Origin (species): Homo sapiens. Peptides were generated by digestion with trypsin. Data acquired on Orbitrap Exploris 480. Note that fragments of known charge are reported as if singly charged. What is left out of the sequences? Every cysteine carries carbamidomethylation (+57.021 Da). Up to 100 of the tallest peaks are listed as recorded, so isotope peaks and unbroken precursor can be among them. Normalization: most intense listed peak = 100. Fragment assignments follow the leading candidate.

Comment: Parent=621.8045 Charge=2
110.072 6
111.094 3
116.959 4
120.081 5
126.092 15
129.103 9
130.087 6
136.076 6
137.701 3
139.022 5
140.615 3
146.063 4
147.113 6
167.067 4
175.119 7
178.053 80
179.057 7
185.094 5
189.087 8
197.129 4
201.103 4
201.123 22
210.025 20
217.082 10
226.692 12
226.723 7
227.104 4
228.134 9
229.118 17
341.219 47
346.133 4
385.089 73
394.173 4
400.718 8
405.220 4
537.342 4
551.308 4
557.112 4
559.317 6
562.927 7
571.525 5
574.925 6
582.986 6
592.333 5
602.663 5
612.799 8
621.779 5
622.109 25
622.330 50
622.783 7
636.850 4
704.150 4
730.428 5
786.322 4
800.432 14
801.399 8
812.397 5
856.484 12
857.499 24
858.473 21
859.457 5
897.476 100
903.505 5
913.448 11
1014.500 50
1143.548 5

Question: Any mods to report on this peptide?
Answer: No modification to report.

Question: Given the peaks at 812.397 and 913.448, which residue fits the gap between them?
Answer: Observed 101.051, residue mass 101.048, matched to threonine (T).

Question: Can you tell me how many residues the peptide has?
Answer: 11 residues long.

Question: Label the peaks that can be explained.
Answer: 147.113 (y1+ +K) | 341.219 (y3+ +PP) | 537.342 (y5+ +PV) | 812.397 (y7+ +DC) | 913.448 (y8+ +T) | 1014.500 (y9+ +T) | 1143.548 (y10+ +E) | 229.118 (b2+ +VE) | 129.103 (y1-H2O+) | 130.087 (y1-NH3+) | 201.123 (a2+) | 612.799 (prec-H2O++)

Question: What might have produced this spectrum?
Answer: VETTDCPVPPK
Assignment confidence: high

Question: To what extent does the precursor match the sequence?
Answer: Error in ppm: -1.4 (calculated m/z 621.8054).

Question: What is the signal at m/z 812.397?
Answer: For m/z 812.397, the assignment is y7+: the last 7 residues (DCPVPPK), charge 1+.

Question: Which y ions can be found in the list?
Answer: y1, y3, y5, y7, y8, y9 and y10.

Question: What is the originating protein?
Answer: Structural maintenance of chromosomes flexible hinge domain-containing protein 1 (SMCHD1, A6NHR9), residues 1977 to 1987.